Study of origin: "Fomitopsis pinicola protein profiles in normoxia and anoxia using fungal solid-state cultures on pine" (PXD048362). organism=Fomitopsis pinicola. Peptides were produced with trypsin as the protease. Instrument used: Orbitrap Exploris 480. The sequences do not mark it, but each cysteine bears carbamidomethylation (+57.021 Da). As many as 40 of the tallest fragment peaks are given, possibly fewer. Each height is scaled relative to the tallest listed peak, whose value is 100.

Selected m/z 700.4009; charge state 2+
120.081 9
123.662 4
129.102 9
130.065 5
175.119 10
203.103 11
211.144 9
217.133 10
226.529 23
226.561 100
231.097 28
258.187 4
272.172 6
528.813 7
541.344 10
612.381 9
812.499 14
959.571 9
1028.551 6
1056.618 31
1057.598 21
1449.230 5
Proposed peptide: TELPFSLAGLVPR (prob. 99%)
Mods: none | Formula: C65H106N16O18 | Matched intensity: 45% | Source protein: Uncharacterized protein (FOMPIDRAFT_100795, S8DSN1) | Residues: 123-135 | Observed mass: 1398.787 Da | Residues the ladder does not order: T1-E2, S6-L7, G9-V11
Fragment annotation:
175.12  y_1
272.17  y_2
541.34  y_5
612.38  y_6
812.50  y_8
959.57  y_9
1056.62  y_10
528.81  y_10²⁺
231.10  b_2
203.10  a_2
211.14  internal LP
120.08  immonium F